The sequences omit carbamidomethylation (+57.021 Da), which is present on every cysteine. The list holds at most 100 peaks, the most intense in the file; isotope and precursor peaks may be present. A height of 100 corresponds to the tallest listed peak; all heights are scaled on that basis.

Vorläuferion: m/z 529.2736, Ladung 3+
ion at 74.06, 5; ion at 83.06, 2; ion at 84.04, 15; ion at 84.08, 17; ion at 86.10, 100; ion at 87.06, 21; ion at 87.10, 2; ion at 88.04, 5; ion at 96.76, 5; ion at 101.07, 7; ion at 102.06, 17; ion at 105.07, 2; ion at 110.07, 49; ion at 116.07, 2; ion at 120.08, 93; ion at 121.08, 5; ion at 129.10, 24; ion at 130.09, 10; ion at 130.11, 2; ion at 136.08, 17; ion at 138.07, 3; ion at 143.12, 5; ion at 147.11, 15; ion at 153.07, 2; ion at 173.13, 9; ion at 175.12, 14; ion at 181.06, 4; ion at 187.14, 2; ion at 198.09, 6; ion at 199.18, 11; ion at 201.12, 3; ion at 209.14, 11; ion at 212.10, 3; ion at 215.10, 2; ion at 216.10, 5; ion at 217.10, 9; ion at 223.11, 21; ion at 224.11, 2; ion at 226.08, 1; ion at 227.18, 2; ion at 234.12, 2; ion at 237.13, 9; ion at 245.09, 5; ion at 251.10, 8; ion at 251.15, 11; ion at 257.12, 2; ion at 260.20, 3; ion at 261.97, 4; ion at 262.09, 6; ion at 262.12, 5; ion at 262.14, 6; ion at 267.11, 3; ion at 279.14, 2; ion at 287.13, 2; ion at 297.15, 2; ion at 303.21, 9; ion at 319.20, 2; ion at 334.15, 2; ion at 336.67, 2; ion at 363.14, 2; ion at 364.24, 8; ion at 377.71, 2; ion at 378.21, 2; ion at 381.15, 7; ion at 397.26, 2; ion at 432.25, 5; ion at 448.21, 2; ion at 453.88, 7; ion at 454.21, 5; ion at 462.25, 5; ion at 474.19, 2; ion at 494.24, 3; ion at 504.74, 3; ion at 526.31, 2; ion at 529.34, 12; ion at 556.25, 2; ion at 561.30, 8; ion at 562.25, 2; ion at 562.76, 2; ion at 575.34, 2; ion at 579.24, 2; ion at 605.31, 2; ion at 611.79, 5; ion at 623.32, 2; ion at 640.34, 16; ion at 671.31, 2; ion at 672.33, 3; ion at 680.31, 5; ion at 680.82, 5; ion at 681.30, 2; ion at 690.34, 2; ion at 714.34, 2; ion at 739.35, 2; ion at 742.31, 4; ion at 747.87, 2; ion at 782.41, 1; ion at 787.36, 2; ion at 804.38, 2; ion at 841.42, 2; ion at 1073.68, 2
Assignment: ILHVDGFNEEEKR 0.90
PTMs: none
Molecular formula: C69H108N20O23
Mass error: +5.9 ppm
Intensity explained: 62%
Cleavages seen: 10 of 12
Measured neutral mass: 1584.799 Da
Identified fragments:
  84.04 imm(E-H2O)
  84.08 imm(K-NH3)
  86.10 imm(L/I)
  87.06 imm(N)
  87.10 imm(L/I) isotope
  88.04 imm(D)
  102.06 imm(E)
  110.07 imm(H)
  120.08 imm(F)
  121.08 imm(F) isotope
  175.12 y(1)
  199.18 a(2)
  209.14 internal-HV-CO
  215.10 internal-VD
  227.18 b(2)
  234.12 internal-FN-CO
  237.13 internal-HV
  251.15 internal-LH
  262.12 internal-FN
  303.21 y(2)
  336.67 y(5)-H2O(2+)
  364.24 b(3)
  432.25 y(3)
  453.88 y(11)(3+)
  454.21 y(11)(3+) isotope
  504.74 y(8)(2+)
  561.30 y(4)
  562.25 y(9)(2+)
  562.76 y(9)(2+) isotope
  611.79 y(10)(2+)
  671.31 y(11)-H2O(2+)
  672.33 y(5)-H2O
  680.31 y(11)(2+)
  680.82 y(11)(2+) isotope
  690.34 y(5)
  782.41 b(7)
  787.36 y(6)-NH3
  804.38 y(6)

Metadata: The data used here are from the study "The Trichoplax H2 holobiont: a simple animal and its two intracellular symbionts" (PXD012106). organism=Trichoplax sp. H2. Conditions of this sample: material: whole animals. The protease used was trypsin. Note that the data were acquired on Q Exactive with HCD fragmentation.